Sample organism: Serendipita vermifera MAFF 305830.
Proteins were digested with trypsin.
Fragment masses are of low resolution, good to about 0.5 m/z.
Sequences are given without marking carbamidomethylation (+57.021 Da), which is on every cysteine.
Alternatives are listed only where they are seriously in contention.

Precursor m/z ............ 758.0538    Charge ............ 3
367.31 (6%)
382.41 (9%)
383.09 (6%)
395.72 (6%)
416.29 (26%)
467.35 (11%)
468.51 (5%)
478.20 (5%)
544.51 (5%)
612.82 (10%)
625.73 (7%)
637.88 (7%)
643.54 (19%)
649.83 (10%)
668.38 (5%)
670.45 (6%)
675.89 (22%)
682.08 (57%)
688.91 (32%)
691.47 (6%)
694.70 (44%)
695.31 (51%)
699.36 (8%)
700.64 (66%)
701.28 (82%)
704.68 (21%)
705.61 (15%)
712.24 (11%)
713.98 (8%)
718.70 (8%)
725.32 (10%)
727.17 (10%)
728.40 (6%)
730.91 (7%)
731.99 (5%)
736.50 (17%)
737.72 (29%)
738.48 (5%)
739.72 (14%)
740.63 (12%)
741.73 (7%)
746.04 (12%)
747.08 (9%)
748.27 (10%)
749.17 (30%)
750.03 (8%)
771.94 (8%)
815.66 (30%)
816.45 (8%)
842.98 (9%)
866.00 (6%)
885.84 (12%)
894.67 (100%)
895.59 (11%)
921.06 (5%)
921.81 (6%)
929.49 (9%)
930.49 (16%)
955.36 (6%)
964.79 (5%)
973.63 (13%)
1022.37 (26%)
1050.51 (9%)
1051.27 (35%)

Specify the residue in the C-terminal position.
K, that is, lysine.

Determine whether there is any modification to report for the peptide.
Nope.

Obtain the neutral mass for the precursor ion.
That works out to 2271.140 Da: (m/z − 1.00728) × 3.

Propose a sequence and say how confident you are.
TAGPSAGTSAASSVTAAKPQDPATK (prob. 0.99)

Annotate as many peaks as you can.
m/z 416.29: y4
m/z 955.36: y9
m/z 701.28: y14^2+
m/z 736.50: y15^2+ +A
m/z 771.94: y16^2+ +A
m/z 815.66: y17^2+ +S
m/z 866.00: y18^2+ +T
m/z 894.67: y19^2+ +G
m/z 973.63: y21^2+ +SA
m/z 1022.37: y22^2+ +P
m/z 682.08: y22^3+
m/z 1050.51: y23^2+ +G
m/z 695.31: b17^2+
m/z 712.24: b9-H2O

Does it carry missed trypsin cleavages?
None were missed.

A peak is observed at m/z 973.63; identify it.
At m/z 973.63: y21^2+, corresponding to the last 21 residues (SAGTSAASSVTAAKPQDPATK), charge 2+.

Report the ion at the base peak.
The annotation at m/z 894.67 is y19^2+, which stands for the last 19 residues (GTSAASSVTAAKPQDPATK), charge 2+.